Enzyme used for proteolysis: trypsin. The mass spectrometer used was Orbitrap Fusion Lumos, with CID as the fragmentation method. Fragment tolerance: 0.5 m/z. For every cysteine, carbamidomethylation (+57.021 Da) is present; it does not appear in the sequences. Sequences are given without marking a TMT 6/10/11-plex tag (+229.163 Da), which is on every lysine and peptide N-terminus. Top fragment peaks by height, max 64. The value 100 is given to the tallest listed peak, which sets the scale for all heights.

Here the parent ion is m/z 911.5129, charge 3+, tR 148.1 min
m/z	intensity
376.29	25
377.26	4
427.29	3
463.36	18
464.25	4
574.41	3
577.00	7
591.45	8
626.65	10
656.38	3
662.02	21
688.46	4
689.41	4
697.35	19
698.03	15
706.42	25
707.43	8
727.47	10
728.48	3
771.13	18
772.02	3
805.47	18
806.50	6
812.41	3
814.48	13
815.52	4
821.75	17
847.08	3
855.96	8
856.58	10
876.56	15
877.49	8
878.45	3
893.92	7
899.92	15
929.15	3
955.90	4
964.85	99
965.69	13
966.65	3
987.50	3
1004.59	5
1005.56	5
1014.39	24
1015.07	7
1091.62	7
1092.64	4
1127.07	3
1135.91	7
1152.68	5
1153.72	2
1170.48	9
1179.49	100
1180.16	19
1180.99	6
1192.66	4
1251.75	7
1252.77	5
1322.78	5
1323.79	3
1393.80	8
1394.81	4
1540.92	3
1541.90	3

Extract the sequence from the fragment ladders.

The 3+ precursor ion, m/z 911.5129, has neutral mass 2731.517 Da.

Reading from the C-terminal end, the y series starts at water plus a proton (19.018):
y1 376.29: +357.27 = K(+229.16)
y2 463.36: +87.07 = S
y3 591.45: +128.09 = Q
y4 706.42: +114.97 = D
y5 805.47: +99.05 = V
y6 876.56: +71.09 = A
y7 1004.59: +128.03 = Q
y8 1091.62: +87.03 = S
y9 1192.66: +101.04 = T
From the last y ion to the whole peptide (MH+): 1539.86 = a stretch of undetermined residues

b series | from N-terminus | start H+ (1.007):
b? 656.38: +655.37 = a stretch of undetermined residues
b? 727.47: +71.09 = A
b? 814.48: +87.01 = S
b? 1152.68: +338.20 = a stretch of undetermined residues
b? 1251.75: +99.07 = V
b? 1322.78: +71.03 = A
b? 1393.80: +71.02 = A
b? 1540.92: +147.12 = F

That gives <gap 655.37>AS<gap 338.20>VAAFTSQAVDQSK; these steps do not settle the rest.

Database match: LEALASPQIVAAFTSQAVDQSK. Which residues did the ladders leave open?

655.37 Da is [TMT6plex]-LEAL, whose residues add up to 655.411.
338.20 Da is PQI, whose residues add up to 338.195.
Whole peptide: calculated 2731.516 Da, measured 2731.517.

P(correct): 99%
Assigned peaks:
- y1+, 376.29
- y2+, 463.36
- y3+, 591.45
- y4+, 706.42
- y5+, 805.47
- y6+, 876.56
- y7+, 1004.59
- y8+, 1091.62
- y9+, 1192.66
- b4+, 656.38
- b5+, 727.47
- b6+, 814.48
- b9+, 1152.68
- b10+, 1251.75
- b10++, 626.65
- b11+, 1322.78
- b11++, 662.02
- b12+, 1393.80
- b13+, 1540.92
- b13++, 771.13
- b14++, 821.75
- b16++, 929.15
- b17++, 964.85
- b18++, 1014.39
- b21++, 1179.49
- y3-NH3+, 574.41
- b15-H2O++, 855.96
- y1+ isotope, 377.26
- y2+ isotope, 464.25
- y4+ isotope, 707.43
- b5+ isotope, 728.48
- y5+ isotope, 806.50
- b6+ isotope, 815.52
- y6+ isotope, 877.49
- y8+ isotope, 1092.64
- b9+ isotope, 1153.72
- b10+ isotope, 1252.77
- b11+ isotope, 1323.79
- b12+ isotope, 1394.81
- b13+ isotope, 1541.90